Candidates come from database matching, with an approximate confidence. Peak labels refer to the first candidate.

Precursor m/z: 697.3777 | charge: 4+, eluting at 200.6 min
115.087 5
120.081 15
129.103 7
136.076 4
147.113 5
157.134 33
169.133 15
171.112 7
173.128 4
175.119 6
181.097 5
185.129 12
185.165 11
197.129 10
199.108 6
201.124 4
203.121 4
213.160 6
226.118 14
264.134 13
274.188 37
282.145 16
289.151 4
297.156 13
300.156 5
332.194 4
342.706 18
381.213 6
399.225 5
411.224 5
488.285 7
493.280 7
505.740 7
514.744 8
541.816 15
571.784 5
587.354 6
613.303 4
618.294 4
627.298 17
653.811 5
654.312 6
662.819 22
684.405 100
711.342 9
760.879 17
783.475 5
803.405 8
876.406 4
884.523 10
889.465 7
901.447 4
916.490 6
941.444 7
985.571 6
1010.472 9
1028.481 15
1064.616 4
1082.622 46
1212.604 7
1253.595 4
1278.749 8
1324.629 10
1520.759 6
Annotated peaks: imm F (120.08) | a2 (157.13) | int PV-CO (169.13) | int PT-CO (171.11) | int TV-CO (173.13) | y1 (175.12) | int PT-H2O (181.10) | b2 (185.13) | int PV (197.13) | int PT (199.11) | int TV (201.12) | int PQ (226.12) | y2 (274.19) | int PTT-H2O (282.15) | int PQA (297.16) | int PTT (300.16) | y6++ (342.71) | int VPTT (399.23) | int PVVD (411.22) | y4 (488.29) | int PQAPV (493.28) | y10++ (541.82) | y5 (587.35) | y6 (684.41) | y7 (783.48) | b16++ (803.41) | y8 (884.52) | y9 (985.57) | y10-H2O (1064.62) | y10 (1082.62) | b12 (1212.60) | y12 (1278.75)
Best hit: AIPTVNHSGTFSPQAPVPTTVPVVDVR
Match confidence: 99%
Modifications: none | Calculated mass: 2785.4763 Da | Precursor error: +1.9 ppm | Backbone bonds with an ion: 13 of 26 | Protein's organism: Homo sapiens | Neutral mass: 2785.482 Da | Order not fixed by the main ion series: A1-I2, P3-S12, P13-A15, V24-D25

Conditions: Organism of origin: Homo sapiens. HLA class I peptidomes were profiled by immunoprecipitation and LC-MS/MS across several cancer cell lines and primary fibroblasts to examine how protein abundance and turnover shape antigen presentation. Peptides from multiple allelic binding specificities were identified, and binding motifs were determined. Experimental condition: strain: HCC1937; material: cells; extract: HLA class I bound peptides (immunoprecipitation); method: Q Exactive. The experiment used HCD for fragmentation.